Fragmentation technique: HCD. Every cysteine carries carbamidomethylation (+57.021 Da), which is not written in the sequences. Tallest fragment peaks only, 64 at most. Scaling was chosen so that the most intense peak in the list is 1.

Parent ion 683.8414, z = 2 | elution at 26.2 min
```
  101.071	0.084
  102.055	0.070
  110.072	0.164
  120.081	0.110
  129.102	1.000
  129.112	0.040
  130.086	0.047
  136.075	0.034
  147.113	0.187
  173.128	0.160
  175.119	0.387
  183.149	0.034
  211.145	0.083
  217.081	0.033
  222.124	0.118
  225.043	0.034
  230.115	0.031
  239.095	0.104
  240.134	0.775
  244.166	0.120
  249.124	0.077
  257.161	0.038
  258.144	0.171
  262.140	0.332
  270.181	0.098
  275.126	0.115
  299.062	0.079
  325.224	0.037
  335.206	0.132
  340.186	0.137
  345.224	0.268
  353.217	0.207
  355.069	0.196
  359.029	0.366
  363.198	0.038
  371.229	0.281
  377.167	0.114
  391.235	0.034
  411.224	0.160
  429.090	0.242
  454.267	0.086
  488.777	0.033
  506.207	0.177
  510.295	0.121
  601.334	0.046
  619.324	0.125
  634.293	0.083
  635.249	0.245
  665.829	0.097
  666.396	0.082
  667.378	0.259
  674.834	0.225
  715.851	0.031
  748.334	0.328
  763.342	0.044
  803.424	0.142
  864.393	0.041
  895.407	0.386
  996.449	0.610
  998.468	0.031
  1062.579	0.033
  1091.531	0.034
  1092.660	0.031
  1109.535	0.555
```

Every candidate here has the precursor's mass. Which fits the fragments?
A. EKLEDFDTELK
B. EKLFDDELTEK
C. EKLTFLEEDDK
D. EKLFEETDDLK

Answer C: EKLTFLEEDDK.

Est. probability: 99%
Annotation: 102.055 -> a1 | 120.081 -> imm(F) | 129.102 -> y1-H2O | 130.086 -> y1-NH3 | 147.113 -> y1 | 240.134 -> b2-H2O | 249.124 -> TF internal | 258.144 -> b2 | 262.140 -> y2 | 353.217 -> b3-H2O | 371.229 -> b3 | 377.167 -> y3 | 454.267 -> b4-H2O | 506.207 -> y4 | 601.334 -> b5-H2O | 619.324 -> y10++ | 635.249 -> y5 | 674.834 -> precursor-H2O++ | 748.334 -> y6 | 895.407 -> y7 | 996.449 -> y8 | 1091.531 -> y9-H2O | 1109.535 -> y9